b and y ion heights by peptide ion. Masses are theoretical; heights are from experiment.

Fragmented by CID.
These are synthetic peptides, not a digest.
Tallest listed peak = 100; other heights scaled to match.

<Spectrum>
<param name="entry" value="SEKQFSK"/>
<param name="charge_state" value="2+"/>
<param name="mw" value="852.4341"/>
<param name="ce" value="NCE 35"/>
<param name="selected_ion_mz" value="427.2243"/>
<mz>147.113 217.082 234.145 310.656 319.187 345.177 354.172 381.213 383.708 473.235 509.272 620.304 637.367 707.336 766.409</mz>
<I>11 28 16 23 46 7 3 24 14 15 43 18 100 12 2</I>
<annotation>"y1" "b2" "y2" "b5 2+" "y5 2+" "b3" "b6 2+" "y3" "y6 2+" "b4" "y4" "b5" "y5" "b6" "y6"</annotation>
</Spectrum>

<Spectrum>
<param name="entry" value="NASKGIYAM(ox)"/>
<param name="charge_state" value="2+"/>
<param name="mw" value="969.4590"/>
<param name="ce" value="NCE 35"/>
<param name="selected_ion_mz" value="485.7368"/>
<mz>166.053 186.087 201.111 237.090 273.119 400.154 401.214 403.214 428.715 458.236 513.238 570.259 571.320 698.354 734.383 785.386 805.420 856.423</mz>
<I>24 31 4 27 5 70 17 3 11 3 2 14 67 16 35 100 40 3</I>
<annotation>"y1" "b2" "b4 2+" "y2" "b3" "y3" "b4" "b8 2+" "y8 2+" "b5" "y4" "y5" "b6" "y6" "b7" "y7" "b8" "y8"</annotation>
</Spectrum>

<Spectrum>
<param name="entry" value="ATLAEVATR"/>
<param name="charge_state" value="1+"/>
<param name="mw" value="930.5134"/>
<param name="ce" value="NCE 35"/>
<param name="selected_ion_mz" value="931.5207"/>
<mz>276.167 286.176 347.204 357.213 446.272 486.256 575.315 585.324 646.352 656.361 757.409 759.436 860.484</mz>
<I>3 2 6 8 100 19 7 20 12 11 7 19 7</I>
<annotation>"y2" "b3" "y3" "b4" "y4" "b5" "y5" "b6" "y6" "b7" "b8" "y7" "y8"</annotation>
</Spectrum>

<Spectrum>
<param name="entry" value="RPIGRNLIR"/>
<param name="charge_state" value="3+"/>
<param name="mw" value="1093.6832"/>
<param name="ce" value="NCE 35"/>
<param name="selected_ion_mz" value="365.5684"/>
<mz>175.119 254.161 288.203 290.688 336.219 347.709 401.287 404.251 421.272 424.267 460.793 469.798 515.330</mz>
<I>29 8 17 17 6 29 12 38 6 12 69 100 19</I>
<annotation>"y1" "b2" "y2" "b5 2+" "y5 2+" "b6 2+" "y3" "b7 2+" "y7 2+" "b4" "b8 2+" "y8 2+" "y4"</annotation>
</Spectrum>

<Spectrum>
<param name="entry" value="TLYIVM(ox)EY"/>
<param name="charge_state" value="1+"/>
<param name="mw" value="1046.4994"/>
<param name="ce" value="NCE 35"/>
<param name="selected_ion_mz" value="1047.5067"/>
<mz>378.202 458.159 491.286 557.228 590.355 670.312 737.390 833.375 866.433</mz>
<I>8 25 12 34 26 17 30 48 100</I>
<annotation>"b3" "y3" "b4" "y4" "b5" "y5" "b6" "y6" "b7"</annotation>
</Spectrum>

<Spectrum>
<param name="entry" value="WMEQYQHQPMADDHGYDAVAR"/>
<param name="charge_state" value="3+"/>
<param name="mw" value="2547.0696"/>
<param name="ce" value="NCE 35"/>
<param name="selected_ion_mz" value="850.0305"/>
<mz>266.148 318.127 345.224 376.190 416.262 444.720 447.170 502.233 531.289 559.747 566.237 575.228 595.265 614.764 660.786 680.284 694.352 709.312 715.803 738.292 751.373 773.341 830.830 841.871 866.350 888.432 899.359 905.900 927.870 987.432 1003.409 1009.401 1051.461 1066.915 1102.433 1115.982 1118.486 1131.468 1151.968 1181.502 1187.486 1189.523 1228.520 1320.564 1359.561 1417.616 1430.598 1545.675 1660.652</mz>
<I>4 7 2 2 38 23 4 22 13 10 3 9 22 5 8 5 27 100 5 49 64 20 8 45 9 44 27 9 5 49 40 10 17 29 5 47 18 39 6 16 18 13 6 3 3 26 2 12 7</I>
<annotation>"y5 2+" "b2" "y3" "y7 2+" "y4" "y8 2+" "b3" "y9 2+" "y5" "y10 2+" "b8 2+" "b4" "y11 2+" "b9 2+" "y12 2+" "b10 2+" "y6" "y13 2+" "b11 2+" "b5" "y7" "y14 2+" "b13 2+" "y15 2+" "b6" "y8" "b14 2+" "y16 2+" "b15 2+" "y17 2+" "b7" "b16 2+" "y18 2+" "b17 2+" "b18 2+" "y19 2+" "y10" "b8" "b19 2+" "y20 2+" "b20 2+" "y11" "b9" "y12" "b10" "y13" "b11" "y14" "b13"</annotation>
</Spectrum>

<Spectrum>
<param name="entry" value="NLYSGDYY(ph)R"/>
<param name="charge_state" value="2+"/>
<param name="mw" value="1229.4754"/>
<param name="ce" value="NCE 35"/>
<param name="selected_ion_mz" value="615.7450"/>
<mz>228.134 391.198 420.650 478.230 502.181 535.251 558.724 581.212 650.278 696.239 753.260 840.292 1003.356 1056.371</mz>
<I>22 54 1 16 43 3 11 9 2 7 39 100 97 2</I>
<annotation>"b2" "b3" "y6 2+" "b4" "y7 2+" "b5" "y8 2+" "y3" "b6" "y4" "y5" "y6" "y7" "b8"</annotation>
</Spectrum>